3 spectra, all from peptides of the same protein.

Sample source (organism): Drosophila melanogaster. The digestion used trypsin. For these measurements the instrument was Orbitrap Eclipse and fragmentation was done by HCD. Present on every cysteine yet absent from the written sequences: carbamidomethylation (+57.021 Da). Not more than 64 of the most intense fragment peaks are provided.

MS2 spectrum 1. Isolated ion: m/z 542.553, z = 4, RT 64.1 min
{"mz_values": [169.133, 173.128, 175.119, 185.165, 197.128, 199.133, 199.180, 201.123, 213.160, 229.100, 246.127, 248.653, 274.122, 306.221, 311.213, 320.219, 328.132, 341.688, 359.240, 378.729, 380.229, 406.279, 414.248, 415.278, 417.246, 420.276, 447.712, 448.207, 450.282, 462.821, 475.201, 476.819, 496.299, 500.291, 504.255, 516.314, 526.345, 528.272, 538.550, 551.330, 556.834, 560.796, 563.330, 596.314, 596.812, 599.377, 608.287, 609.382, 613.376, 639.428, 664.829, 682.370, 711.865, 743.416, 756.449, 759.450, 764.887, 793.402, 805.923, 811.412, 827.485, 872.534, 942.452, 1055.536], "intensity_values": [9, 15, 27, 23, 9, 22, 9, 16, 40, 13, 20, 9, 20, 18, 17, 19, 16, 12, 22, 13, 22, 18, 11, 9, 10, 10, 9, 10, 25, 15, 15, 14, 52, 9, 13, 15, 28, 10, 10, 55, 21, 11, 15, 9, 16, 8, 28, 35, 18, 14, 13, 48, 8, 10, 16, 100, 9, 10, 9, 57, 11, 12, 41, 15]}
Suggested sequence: LRQKISLLCLMEMTFKR (confidence 0.99)
Fragment annotation: internal IS-CO = 173.128, y1 = 175.119, internal IS = 201.123, internal LC-CO = 246.127, internal LC = 274.122, b5-H2O^2 = 311.213, b5^2 = 320.219, y5^2 = 341.688, b7^2 = 420.276, y3 = 450.282, b8^2 = 476.819, internal LLCL = 500.291, b4 = 526.345, y8^2 = 528.272, y4 = 551.330, b9^2 = 556.834, y9^2 = 608.287, b10^2 = 613.376, b5 = 639.428, y10^2 = 664.829, y5 = 682.370, b12^2 = 743.416, y12^2 = 764.887, y6-H2O = 793.402, y6 = 811.412, y7 = 942.452, y8 = 1055.536

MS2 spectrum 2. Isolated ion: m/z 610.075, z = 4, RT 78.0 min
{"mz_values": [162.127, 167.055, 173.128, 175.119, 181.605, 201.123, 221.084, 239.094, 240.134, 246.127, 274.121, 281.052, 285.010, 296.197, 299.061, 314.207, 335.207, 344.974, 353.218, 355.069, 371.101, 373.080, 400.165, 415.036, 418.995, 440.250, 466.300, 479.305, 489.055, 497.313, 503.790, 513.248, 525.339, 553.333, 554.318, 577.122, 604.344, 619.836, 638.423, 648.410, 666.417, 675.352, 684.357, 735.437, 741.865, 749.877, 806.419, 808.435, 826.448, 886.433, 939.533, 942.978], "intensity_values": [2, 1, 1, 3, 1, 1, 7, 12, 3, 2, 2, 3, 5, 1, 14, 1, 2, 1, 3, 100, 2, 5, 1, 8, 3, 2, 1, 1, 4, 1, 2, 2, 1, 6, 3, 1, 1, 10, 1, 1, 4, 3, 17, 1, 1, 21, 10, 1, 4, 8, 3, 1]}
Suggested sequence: [Gln->pyro-Glu]-QKISLLCLMEMTFKRSAIER (confidence 0.99)
Fragment annotation: y1 = 175.119, b2 = 240.134, internal ISL-H2O = 296.197, internal ISL = 314.207, b3-H2O = 335.207, b3 = 353.218, b4 = 440.250, y8^2 = 503.790, a5 = 525.339, b5 = 553.333, y9^2 = 554.318, y10^2 = 619.836, a6 = 638.423, b6-H2O = 648.410, b6 = 666.417, y11-H2O^2 = 675.352, y11^2 = 684.357, y12^2 = 749.877, y13^2 = 806.419, b7-H2O = 808.435, b7 = 826.448, y14^2 = 886.433, b8 = 939.533, y15^2 = 942.978

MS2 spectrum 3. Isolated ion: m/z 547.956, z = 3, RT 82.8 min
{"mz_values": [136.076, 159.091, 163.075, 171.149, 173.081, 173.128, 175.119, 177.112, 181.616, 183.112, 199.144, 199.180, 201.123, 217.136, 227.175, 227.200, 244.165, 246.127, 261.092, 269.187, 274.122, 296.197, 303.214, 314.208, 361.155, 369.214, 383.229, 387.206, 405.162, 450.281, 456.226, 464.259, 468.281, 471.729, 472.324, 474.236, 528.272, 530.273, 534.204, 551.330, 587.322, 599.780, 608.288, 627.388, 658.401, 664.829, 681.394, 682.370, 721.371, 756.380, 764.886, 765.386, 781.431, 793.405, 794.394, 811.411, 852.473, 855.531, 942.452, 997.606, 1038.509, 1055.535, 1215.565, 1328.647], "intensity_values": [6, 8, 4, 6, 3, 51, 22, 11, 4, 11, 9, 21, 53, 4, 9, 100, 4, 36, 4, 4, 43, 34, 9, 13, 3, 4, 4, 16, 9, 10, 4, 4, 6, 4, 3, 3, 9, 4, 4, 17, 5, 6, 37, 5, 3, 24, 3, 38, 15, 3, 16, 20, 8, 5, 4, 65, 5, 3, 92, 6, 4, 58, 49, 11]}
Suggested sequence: ISLLCLMEMTFKR (confidence 0.99)
Fragment annotation: a2 = 173.128, y1 = 175.119, b2-H2O = 183.112, internal LL-CO = 199.180, b2 = 201.123, internal LL = 227.175, internal LC-CO = 246.127, internal ME = 261.092, internal LC = 274.122, b3-H2O = 296.197, y2 = 303.214, b3 = 314.208, internal LLC = 387.206, internal CLM = 405.162, y3 = 450.281, y7^2 = 471.729, internal SLLC = 474.236, y8^2 = 528.272, internal CLME = 534.204, y4 = 551.330, b5 = 587.322, y9^2 = 608.288, y10^2 = 664.829, y5 = 682.370, y11^2 = 721.371, y12-NH3^2 = 756.380, y12^2 = 764.886, y12^2 isotope = 765.386, y6-H2O = 793.405, y6 = 811.411, y7 = 942.452, y8-NH3 = 1038.509, y8 = 1055.535, y9 = 1215.565, y10 = 1328.647

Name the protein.
26S proteasome non-ATPase regulatory subunit 13 (Rpn9, Q7KMP8).

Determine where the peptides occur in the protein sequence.
LRQKISLLCLMEMTFKR (273-289), QKISLLCLMEMTFKRSAIER (275-294), ISLLCLMEMTFKR (277-289).

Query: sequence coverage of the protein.
Out of 382 residues, 22; that is 6%.